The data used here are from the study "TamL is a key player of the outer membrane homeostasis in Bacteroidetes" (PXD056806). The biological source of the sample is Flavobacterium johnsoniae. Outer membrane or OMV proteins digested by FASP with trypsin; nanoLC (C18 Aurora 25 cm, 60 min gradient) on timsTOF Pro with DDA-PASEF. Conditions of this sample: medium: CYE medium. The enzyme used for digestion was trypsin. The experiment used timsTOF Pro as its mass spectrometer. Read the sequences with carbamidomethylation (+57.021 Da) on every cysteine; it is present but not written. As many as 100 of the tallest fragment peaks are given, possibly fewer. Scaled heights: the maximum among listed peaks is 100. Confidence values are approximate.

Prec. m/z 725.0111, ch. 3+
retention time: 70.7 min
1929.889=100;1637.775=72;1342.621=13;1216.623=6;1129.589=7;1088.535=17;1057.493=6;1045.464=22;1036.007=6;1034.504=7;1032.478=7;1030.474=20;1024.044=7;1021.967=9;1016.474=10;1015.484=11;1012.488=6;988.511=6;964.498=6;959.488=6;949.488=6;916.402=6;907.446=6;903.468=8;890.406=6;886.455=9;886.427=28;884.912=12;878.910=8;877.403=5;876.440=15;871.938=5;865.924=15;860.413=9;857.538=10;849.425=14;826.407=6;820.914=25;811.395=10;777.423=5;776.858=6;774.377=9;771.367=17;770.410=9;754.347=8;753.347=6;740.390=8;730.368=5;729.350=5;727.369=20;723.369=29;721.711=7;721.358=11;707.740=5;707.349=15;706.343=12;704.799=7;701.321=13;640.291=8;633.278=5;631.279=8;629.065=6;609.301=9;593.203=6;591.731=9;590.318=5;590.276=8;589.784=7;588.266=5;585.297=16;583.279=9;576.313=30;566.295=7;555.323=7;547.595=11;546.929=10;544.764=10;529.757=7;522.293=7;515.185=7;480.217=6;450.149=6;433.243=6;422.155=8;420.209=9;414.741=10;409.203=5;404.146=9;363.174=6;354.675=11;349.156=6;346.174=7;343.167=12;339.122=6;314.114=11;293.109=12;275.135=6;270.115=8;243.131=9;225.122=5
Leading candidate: IEYEPSIYYQ(+0.98)YFASDKR [confident]
Molecular formula: C102H141N21O32
Precursor mass error: +2.9 ppm
Share of listed intensity explained: 17%
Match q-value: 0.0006
Order not fixed by the main ion series: Y3-P5, S6-Y8, A13-R17
Peaks accounted for: 576.313 (y5) | 723.369 (y6) | 1030.474 (y16(2+)) | 771.367 (y12(2+)) | 701.321 (b6-H2O) | 706.343 (y6-NH3) | 1015.484 (y8) | 811.395 (y13-NH3(2+)) | 1021.967 (y16-NH3(2+)) | 243.131 (b2) | 886.455 (y7) | 589.784 (y9(2+)) | 225.122 (b2-H2O)